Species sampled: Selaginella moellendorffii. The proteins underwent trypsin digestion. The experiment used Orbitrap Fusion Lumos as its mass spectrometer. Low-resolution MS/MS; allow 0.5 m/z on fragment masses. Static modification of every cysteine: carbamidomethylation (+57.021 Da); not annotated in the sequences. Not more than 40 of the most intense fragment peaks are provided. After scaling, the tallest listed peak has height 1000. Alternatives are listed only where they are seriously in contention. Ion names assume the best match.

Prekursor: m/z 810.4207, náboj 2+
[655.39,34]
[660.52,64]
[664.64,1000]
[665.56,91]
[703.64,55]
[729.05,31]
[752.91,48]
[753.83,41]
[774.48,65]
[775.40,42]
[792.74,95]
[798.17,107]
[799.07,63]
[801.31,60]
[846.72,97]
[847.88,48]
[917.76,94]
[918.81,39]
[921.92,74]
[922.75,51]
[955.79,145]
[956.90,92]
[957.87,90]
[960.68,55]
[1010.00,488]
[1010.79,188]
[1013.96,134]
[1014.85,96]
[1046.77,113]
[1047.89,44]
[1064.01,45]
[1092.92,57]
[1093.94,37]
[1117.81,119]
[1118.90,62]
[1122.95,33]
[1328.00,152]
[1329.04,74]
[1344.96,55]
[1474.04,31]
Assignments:
| m/z | ion |
|---|---|
| 660.52 | y6 |
| 664.64 | y12++ |
| 703.64 | b6 |
| 729.05 | y13++ |
| 774.48 | b7 |
| 775.40 | b7 13C |
| 846.72 | y7 |
| 847.88 | y7 13C |
| 917.76 | y8 |
| 918.81 | y8 13C |
| 960.68 | b8 |
| 1046.77 | y9 |
| 1047.89 | y9 13C |
| 1117.81 | y10 |
| 1118.90 | y10 13C |
| 1328.00 | y12 |
| 1329.04 | y12 13C |
| 1474.04 | b13 |
Proposed peptide: YEPIAEAWTIEGLK, very strong, 99%
Modifications: none | Molecular formula: C76H114N16O23 | Calculated monoisotopic mass: 1618.8243 Da | Measured neutral mass: 1618.827 Da | Residues the ladder does not order: P3-I4, T9-L13